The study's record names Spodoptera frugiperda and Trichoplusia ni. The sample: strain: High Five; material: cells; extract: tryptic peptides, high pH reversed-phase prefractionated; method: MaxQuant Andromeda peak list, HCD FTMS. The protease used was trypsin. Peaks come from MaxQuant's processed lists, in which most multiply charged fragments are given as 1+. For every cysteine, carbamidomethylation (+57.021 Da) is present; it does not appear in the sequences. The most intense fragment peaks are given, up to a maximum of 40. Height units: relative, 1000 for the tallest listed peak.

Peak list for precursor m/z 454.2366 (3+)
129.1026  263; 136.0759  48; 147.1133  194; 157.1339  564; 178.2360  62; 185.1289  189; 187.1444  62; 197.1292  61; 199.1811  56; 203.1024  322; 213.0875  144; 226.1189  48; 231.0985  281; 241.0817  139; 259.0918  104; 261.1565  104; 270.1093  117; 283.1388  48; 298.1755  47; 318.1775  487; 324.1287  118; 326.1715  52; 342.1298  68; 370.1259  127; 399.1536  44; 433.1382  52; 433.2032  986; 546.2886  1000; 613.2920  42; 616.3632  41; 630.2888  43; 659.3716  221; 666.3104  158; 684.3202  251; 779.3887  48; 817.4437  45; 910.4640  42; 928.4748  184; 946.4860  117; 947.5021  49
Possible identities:
1. ALTEEGTLLDGNK (confidence 99%)
Elemental formula: C57H97N15O23
Precursor mass error: -0.1 ppm
Share of listed intensity explained: 80%
Source protein: Uncharacterized protein LOC113493678 isoform X1 (LOC113493678, A0A7E5VGM4)
Protein's organism: Trichoplusia ni
Neutral mass: 1359.688 Da
Order taken from the database: A1-L2, T3-E4, G6-T7
Annotated peaks: [(129.10, "y1-H2O"), (147.11, "y1"), (157.13, "a2"), (185.13, "b2"), (203.10, "internal-TE-CO"), (213.09, "internal-TE-H2O"), (231.10, "internal-TE"), (241.08, "internal-EE-H2O"), (259.09, "internal-EE"), (261.16, "y2"), (318.18, "y3"), (433.20, "y4"), (546.29, "y5"), (659.37, "y6"), (684.32, "b7-H2O"), (817.44, "y8"), (928.47, "y9-H2O"), (946.49, "y9")]